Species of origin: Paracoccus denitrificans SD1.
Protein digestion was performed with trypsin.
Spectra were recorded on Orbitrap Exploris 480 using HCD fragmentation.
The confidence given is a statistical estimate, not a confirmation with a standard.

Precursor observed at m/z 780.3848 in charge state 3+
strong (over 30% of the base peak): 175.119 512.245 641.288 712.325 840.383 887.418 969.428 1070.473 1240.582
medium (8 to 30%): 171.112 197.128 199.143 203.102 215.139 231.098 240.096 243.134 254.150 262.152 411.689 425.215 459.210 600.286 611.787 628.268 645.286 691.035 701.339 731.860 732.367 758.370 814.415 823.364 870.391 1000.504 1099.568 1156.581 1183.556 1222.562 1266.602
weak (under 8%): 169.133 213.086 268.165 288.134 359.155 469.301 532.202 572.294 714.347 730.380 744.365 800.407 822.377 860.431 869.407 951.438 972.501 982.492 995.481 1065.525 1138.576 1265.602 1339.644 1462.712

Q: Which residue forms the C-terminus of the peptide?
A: Arginine, symbol R.

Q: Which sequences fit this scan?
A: WTDELLELVGLTEQAESYSR
Confidence: 99%
Competing matches: none found

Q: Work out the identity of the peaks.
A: 171.112 is internal-GL, 175.119 is y1, 197.128 is internal-LT-18, 203.102 is internal-TE-28, 213.086 is internal-TE-18, 215.139 is internal-LT, 231.098 is internal-TE, 243.134 is internal-EL, 262.152 is y2, 288.134 is b2, 359.155 is internal-TEQ, 411.689 is y7-18^2+, 425.215 is y3, 459.210 is internal-TDEL, 469.301 is internal-LLEL, 512.245 is y4, 532.202 is b4, 611.787 is y11-18^2+, 641.288 is y5, 645.286 is b5, 712.325 is y6, 730.380 is a6, 758.370 is b6, 822.377 is y7-18, 823.364 is y7-17, 840.383 is y7, 869.407 is b7-18, 887.418 is b7, 969.428 is y8, 972.501 is a8, 982.492 is b8-18, 1000.504 is b8, 1070.473 is y9, 1099.568 is b9, 1138.576 is b10-18, 1156.581 is b10, 1183.556 is y10, 1222.562 is y11-18, 1240.582 is y11, 1339.644 is y12

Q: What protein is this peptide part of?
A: ABC transporter related protein (Pden_1855, A1B358), residues 125 to 144.